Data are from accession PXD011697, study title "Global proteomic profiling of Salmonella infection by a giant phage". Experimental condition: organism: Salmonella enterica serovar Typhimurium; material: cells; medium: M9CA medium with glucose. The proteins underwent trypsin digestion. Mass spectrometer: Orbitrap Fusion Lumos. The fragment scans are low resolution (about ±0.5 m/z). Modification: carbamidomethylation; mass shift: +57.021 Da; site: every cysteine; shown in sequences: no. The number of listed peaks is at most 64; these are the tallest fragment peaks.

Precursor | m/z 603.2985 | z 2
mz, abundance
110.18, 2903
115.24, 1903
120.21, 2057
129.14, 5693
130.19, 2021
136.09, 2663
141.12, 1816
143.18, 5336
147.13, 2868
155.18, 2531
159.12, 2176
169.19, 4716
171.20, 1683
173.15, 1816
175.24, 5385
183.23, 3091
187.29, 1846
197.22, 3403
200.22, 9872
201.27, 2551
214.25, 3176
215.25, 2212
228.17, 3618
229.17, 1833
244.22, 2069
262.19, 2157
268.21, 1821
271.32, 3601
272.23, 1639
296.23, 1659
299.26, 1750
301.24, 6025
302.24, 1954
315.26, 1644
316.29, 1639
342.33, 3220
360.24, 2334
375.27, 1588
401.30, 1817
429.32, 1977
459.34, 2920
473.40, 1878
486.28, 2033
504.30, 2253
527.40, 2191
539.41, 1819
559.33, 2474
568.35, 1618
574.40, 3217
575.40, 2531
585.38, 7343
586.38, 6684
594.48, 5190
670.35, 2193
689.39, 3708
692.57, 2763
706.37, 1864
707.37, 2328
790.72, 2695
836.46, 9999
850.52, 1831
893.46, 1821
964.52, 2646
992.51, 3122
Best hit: AAAGVFDDANVR (near certain)
Calculated mass: 1204.5836 Da
Precursor error: -1.0 ppm
Explained intensity: 28%
Bonds covered: 8 of 11
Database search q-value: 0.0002
Order not fixed by the main ion series: A9-V11
Peak annotations:
* 175.24 = y1
* 459.34 = y4
* 574.40 = y5
* 689.39 = y6
* 836.46 = y7
* 992.51 = y9
* 143.18 = b2
* 214.25 = b3
* 271.32 = b4
* 115.24 = a2
* 342.33 = a5
* 594.48 = p-18(2+)
* 120.21 = immonium F